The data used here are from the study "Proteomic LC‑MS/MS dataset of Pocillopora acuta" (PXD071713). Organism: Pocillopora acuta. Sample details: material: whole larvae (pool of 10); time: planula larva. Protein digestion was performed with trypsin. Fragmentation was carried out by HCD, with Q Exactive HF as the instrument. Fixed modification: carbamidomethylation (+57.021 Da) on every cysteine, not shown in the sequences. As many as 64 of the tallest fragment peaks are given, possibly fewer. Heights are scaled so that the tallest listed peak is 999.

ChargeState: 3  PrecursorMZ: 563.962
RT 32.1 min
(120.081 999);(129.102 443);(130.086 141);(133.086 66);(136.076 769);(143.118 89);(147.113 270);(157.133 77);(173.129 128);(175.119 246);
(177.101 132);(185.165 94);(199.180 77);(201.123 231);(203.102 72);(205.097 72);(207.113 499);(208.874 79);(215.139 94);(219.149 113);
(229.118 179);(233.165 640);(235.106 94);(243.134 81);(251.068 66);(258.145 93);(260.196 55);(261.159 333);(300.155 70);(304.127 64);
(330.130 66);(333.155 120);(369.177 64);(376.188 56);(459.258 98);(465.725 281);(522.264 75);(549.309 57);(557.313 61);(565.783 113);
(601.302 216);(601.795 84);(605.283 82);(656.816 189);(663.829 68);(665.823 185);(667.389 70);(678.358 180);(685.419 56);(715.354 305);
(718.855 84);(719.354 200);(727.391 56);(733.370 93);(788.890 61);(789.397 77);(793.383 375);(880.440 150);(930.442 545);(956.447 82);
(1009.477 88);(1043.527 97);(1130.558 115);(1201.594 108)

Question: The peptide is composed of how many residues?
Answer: Peptide length = 14 residues.

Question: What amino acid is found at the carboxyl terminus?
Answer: R, that is, arginine.

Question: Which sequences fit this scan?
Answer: LFVEASIHDEFVQR
Match probability: 90%

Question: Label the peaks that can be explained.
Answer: 120.081 immonium F; 173.129 int. SI-CO; 175.119 y1; 201.123 int. SI; 229.118 int. VE; 233.165 a2; 261.159 b2; 300.155 int. VEA; 376.188 int. FVE; 465.725 y7²⁺; 522.264 y8²⁺; 549.309 y4; 565.783 y9²⁺; 601.302 y10²⁺; 656.816 y11-H2O²⁺; 665.823 y11²⁺; 678.358 y5; 715.354 y12²⁺; 788.890 y13²⁺; 789.397 y13²⁺+i; 793.383 y6; 930.442 y7; 1043.527 y8; 1130.558 y9; 1201.594 y10

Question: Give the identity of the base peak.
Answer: Ion: immonium F. m/z: 120.081. Corresponds to the immonium ion of phenylalanine.